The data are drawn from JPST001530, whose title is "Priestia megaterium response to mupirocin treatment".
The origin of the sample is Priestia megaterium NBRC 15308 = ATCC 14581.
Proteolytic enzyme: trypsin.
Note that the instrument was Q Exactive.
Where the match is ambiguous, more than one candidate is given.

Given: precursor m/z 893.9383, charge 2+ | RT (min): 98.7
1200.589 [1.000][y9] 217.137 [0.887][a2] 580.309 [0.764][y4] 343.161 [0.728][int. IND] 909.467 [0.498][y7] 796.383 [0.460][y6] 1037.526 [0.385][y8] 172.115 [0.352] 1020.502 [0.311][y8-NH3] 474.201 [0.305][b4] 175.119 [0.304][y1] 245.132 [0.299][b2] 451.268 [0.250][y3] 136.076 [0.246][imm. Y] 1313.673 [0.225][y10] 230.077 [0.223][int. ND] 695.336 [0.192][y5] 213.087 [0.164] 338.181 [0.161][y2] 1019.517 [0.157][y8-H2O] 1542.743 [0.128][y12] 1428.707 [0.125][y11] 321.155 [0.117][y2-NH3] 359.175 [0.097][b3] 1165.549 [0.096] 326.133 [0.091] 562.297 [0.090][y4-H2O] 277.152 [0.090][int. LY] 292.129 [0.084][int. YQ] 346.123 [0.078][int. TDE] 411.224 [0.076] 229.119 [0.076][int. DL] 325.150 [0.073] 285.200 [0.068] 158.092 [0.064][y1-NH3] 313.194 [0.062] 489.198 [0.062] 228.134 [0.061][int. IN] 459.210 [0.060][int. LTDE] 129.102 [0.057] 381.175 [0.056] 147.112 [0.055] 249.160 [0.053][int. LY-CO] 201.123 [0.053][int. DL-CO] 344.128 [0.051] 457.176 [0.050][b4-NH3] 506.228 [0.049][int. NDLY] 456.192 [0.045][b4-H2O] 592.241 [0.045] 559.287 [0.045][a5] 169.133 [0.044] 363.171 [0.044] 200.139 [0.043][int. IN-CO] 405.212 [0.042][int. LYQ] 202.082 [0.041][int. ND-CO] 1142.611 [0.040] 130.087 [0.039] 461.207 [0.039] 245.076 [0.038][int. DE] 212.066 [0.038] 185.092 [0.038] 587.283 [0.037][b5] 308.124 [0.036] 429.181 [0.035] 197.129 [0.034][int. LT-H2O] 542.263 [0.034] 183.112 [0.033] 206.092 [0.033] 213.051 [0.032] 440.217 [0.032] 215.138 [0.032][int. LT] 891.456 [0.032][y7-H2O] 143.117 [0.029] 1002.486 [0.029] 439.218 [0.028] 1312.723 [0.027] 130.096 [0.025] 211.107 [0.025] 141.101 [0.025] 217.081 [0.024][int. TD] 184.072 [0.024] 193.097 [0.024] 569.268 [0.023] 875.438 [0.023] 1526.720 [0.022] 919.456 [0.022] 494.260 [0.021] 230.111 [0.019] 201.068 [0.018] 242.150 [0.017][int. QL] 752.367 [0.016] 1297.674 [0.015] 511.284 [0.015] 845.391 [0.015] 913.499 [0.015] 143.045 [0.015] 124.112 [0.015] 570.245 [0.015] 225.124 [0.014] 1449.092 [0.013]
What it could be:
1. MINDLYQLTDEIYR (confident)
Mods: none
Elemental formula: C79H123N19O26S
Matched intensity: 79%
Protein: Flagellar protein FliT (BG04_2093, A0A0B6AUX2)
Location: 1-14
Organism: Priestia megaterium
Measured neutral mass: 1785.862 Da